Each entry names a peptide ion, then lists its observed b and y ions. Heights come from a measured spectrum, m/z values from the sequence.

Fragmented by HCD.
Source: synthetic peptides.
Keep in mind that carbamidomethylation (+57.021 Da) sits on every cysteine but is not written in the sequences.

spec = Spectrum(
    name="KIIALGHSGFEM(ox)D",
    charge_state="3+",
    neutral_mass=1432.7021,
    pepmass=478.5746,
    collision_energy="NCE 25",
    peaks=[(134.045, 43, "y1"), (242.186, 4, "b2"), (281.080, 21, "y2"), (355.270, 3, "b3"), (367.240, 6, "b7²⁺"), (410.123, 1, "y3"), (410.756, 2, "b8²⁺"), (426.307, 3, "b4"), (439.266, 6, "b9²⁺"), (512.801, 45, "b10²⁺"), (539.392, 3, "b5"), (577.322, 100, "b11²⁺"), (650.840, 39, "b12²⁺"), (733.472, 1, "b7")]
)